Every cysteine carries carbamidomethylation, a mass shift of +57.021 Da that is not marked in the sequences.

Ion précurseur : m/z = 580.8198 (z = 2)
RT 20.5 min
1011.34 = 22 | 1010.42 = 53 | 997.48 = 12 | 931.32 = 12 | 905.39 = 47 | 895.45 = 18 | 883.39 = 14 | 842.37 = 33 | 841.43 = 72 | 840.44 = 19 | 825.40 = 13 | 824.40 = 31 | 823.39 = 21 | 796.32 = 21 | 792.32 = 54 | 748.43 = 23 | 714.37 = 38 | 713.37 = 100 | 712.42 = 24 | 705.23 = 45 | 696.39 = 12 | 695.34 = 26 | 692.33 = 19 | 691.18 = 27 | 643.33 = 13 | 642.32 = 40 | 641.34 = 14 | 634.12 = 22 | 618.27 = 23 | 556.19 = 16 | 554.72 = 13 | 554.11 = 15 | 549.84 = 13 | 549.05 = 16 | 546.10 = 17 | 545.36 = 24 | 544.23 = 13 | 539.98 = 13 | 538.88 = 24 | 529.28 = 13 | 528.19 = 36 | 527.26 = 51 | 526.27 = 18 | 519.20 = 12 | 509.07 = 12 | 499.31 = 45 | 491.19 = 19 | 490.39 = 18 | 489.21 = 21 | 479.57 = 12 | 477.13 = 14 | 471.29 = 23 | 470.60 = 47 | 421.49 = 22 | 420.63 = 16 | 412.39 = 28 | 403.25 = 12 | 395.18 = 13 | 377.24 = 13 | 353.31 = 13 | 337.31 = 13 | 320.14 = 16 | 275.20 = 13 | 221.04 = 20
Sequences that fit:
- YGVQADR[Label:13C(6)]VDK[Label:2H(4)] (firm)
PTMs: a heavy SILAC label on R7 and a SILAC label on K10 | Calculated mass: 1159.6231 Da | Precursor mass error: +1.7 ppm | Explained intensity: 46% | Cleavages seen: 9 of 9 | Protein: Src substrate cortactin (CTTN, Q14247) | Protein positions: 162-171 | Measured neutral mass: 1159.625 Da | Order not fixed by the main ion series: none
Matched peaks: 221.04 b2, 320.14 b3, 470.60 y8 2+, 499.31 y9 2+, 519.20 b5, 527.26 y4, 642.32 y5, 643.33 y5 iso1, 695.34 y6-H2O, 696.39 y6-H2O iso1, 713.37 y6, 714.37 y6 iso1, 796.32 b7, 823.39 y7-H2O, 824.40 y7-NH3, 825.40 y7-NH3 iso1, 841.43 y7, 842.37 y7 iso1, 895.45 b8, 997.48 y9, 1010.42 b9, 1011.34 b9 iso1

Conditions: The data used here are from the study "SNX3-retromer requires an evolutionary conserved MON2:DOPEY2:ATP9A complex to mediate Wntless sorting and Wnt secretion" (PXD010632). The sample was taken from Homo sapiens. The sample: strain: RPE-1; material: cell lysate; extract: GFP nanotrap immunoprecipitation; silac channels: GFP (light), GFP-SNX3 (medium), GFP-SNX12 (heavy). The digesting enzyme was trypsin. Run on LTQ Orbitrap Velos, fragmented with CID. Low-resolution MS/MS; allow 0.5 m/z on fragment masses.